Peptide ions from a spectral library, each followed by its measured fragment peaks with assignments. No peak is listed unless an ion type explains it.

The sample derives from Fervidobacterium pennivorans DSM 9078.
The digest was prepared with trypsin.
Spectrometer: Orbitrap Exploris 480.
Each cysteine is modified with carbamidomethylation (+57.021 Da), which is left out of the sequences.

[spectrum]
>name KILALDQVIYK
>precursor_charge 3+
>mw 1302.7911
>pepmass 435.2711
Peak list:
129.102 = 97 <y1-H2O>
130.086 = 50 <y1-NH3>
136.075 = 74 <immonium Y>
147.113 = 100 <y1>
310.176 = 80 <y2>
355.269 = 10 <b3>
398.312 = 19 <a4>
423.259 = 35 <y3>
426.306 = 48 <b4>
522.329 = 19 <y4>
539.390 = 20 <b5>
633.355 = 16 <y5-NH3>
654.419 = 12 <b6>
765.414 = 14 <y6>
782.476 = 10 <b7>
Reliability: 99%

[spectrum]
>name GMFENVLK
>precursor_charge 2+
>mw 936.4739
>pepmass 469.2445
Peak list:
120.081 = 100 <immonium F>
129.102 = 58 <y1-H2O>
130.086 = 15 <y1-NH3>
147.113 = 29 <y1>
161.074 = 74 <a2>
186.123 = 12 <int NV-CO>
189.068 = 19 <b2>
214.118 = 11 <int NV>
244.092 = 7 <int EN>
249.124 = 7 <int FE-CO>
260.197 = 19 <y2>
277.118 = 18 <int FE>
359.265 = 7 <y3>
391.160 = 35 <int FEN>
473.304 = 20 <y4>
490.229 = 23 <int FENV>
602.349 = 32 <y5>
749.417 = 68 <y6>
Reliability: 99%

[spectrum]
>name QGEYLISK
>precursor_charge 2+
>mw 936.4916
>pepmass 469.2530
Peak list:
129.102 = 50 <y1-H2O>
130.086 = 14 <y1-NH3>
136.076 = 100 <immonium Y>
147.113 = 28 <y1>
216.134 = 6 <y2-H2O>
234.145 = 32 <y2>
347.228 = 12 <y3>
460.247 = 8 <precursor-H2O^2>
460.315 = 6 <y4>
461.169 = 7 <b4-NH3>
573.266 = 12 <b5-H2O>
Reliability: 99%

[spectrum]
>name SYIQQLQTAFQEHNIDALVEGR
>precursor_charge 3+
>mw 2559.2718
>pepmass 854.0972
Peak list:
120.081 = 68 <immonium F>
136.075 = 52 <immonium Y>
175.119 = 21 <y1>
223.108 = 100 <a2>
232.141 = 31 <y2>
242.150 = 79 <int IQ>
251.102 = 100 <b2>
257.124 = 22 <int QQ>
276.134 = 23 <int FQ>
364.187 = 26 <b3>
370.209 = 29 <int IQQ>
644.376 = 46 <y6>
759.398 = 33 <y7>
764.380 = 25 <y13^2>
850.427 = 41 <y15^2>
905.945 = 46 <y16-NH3^2>
914.443 = 21 <y16^2>
970.989 = 30 <y17^2>
971.494 = 40 <y17^2 13C>
986.520 = 47 <y9>
1026.508 = 30 <y18-NH3^2>
1090.553 = 26 <y19-NH3^2>
1123.585 = 39 <y10>
1252.627 = 34 <y11>
1380.685 = 23 <y12>
1527.772 = 24 <y13>
Reliability: 99%